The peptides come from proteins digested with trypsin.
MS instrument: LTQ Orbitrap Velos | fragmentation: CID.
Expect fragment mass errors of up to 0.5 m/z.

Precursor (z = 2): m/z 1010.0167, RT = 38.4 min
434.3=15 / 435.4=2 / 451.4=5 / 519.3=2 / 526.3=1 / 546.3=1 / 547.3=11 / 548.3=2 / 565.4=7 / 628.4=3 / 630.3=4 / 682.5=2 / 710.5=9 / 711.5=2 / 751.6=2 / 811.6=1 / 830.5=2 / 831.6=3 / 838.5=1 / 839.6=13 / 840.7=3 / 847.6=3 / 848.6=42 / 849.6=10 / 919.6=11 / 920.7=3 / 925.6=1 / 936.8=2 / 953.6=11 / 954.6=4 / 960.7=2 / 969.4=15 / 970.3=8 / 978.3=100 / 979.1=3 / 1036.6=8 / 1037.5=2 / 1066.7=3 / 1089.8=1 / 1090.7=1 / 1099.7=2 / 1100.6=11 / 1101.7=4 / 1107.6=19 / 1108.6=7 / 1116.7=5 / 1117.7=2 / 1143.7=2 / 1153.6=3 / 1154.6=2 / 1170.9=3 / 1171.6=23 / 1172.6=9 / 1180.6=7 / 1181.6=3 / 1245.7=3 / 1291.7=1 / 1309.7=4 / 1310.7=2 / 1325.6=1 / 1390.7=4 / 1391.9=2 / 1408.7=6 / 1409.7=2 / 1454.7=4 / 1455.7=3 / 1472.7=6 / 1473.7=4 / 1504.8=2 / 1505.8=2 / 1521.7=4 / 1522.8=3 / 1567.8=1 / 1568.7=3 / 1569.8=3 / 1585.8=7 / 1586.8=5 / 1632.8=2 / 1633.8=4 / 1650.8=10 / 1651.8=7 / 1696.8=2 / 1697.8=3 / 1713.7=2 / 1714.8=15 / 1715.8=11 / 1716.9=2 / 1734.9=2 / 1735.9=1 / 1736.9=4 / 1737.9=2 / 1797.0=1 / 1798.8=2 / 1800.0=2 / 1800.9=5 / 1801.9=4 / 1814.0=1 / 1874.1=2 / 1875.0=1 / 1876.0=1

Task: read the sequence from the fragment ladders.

The uncharged mass of the precursor at m/z 1010.0167 (2+) is 2018.019 Da.

Starting from water plus a proton (19.018), the y series reads from the C-terminus:
y1 451.4: +432.4 = K(+304.21)
y2 565.4: +114.0 = N
y? 751.6: +186.2 = possibly W, or A + D, or E + G, or S + V
y? 848.6: +97.0 = P
y? 919.6: +71.0 = A
y? 1066.7: +147.1 = a gap consistent with F, or M(+15.99)
y? 1180.6: +113.9 = N
y? 1309.7: +129.1 = E
y? 1472.7: +163.0 = Y
Interval from the last y ion to the full peptide (MH+): 546.3 = possibly E + L/I, or N + Q, after taking off the terminal +304.21

b-ion series, N-terminus onward, starting at 1.007 (a proton):
b1 434.3: +433.3 = E with the terminal +304.21
b2 547.3: +113.0 = L/I
b3 710.5: +163.2 = Y
b4 839.6: +129.1 = E
b5 953.6: +114.0 = N
b6 1100.6: +147.0 = a gap consistent with F, or M(+15.99)
b7 1171.6: +71.0 = A
b? 1568.7: +397.1 = an open gap
From the final b ion to the full peptide (MH+, water subtracted): 432.3 = K(+304.21)

Sequence with mass gaps: [iTRAQ8plex]-ELYEN(147.0 Da)AP(186.2 Da)NK[iTRAQ8plex]. Any L could be I.

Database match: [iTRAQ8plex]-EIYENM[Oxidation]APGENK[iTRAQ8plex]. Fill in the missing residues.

147.0 Da is M[Oxidation], whose residues add up to 147.035.
186.2 Da is GE, whose residues add up to 186.064.
Its calculated mass is 2018.024 Da, and the precursor gives 2018.019.

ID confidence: firm
Fragment annotation:
- b1+, 434.3
- b1+ isotope, 435.4
- y1+, 451.4
- b2+, 547.3
- b2+ isotope, 548.3
- y2+, 565.4
- a3+, 682.5
- b3+, 710.5
- b3+ isotope, 711.5
- y4+, 751.6
- y5-NH3+, 831.6
- b4+, 839.6
- b4+ isotope, 840.7
- y5+, 848.6
- y5+ isotope, 849.6
- y6+, 919.6
- y6+ isotope, 920.7
- b5+, 953.6
- b5+ isotope, 954.6
- y7+, 1066.7
- b6+, 1100.6
- b6+ isotope, 1101.7
- b7-H2O+, 1153.6
- b7+, 1171.6
- b7+ isotope, 1172.6
- y8+, 1180.6
- y8+ isotope, 1181.6
- y9-H2O+, 1291.7
- y9+, 1309.7
- y9+ isotope, 1310.7
- y10+, 1472.7
- y10+ isotope, 1473.7
- b11+, 1568.7
- b11+ isotope, 1569.8